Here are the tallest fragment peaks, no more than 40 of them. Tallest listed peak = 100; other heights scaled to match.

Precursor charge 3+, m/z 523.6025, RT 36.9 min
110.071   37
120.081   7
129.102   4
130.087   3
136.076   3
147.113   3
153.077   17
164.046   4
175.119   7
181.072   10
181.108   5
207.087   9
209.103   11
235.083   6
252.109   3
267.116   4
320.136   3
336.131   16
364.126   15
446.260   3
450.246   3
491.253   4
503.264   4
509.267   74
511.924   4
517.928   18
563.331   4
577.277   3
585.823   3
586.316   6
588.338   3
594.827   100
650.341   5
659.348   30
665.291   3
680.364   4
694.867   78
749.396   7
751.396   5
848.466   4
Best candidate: [+43.0058]-HAEPSRVGELFQR (confidence 0.80); or none of these (confidence 0.20)
Annotated peaks: 594.827 -> y10^2+, 694.867 -> y12^2+, 110.071 -> Imm-H, 659.348 -> y11^2+, 517.928 -> precursor-17^3+, 153.077 -> a1, 181.072 -> b1, 749.396 -> y6, 175.119 -> y1, 120.081 -> Imm-F, 586.316 -> y10-17^2+, 650.341 -> y11-18^2+, 563.331 -> y4, 848.466 -> y7, 585.823 -> y10-18^2+, 252.109 -> b2, 450.246 -> y3

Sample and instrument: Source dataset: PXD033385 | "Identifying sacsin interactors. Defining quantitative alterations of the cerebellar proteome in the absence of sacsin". Organisms in this study: Homo sapiens and Mus musculus. Recorded for this sample: strain: C57BL/6; material: cerebellum; genotype: Sacs knockout; extract: whole tissue lysate (8 M urea); method: Orbitrap Exploris 480. enzyme=trypsin. Tandem mass spectra were obtained by HCD.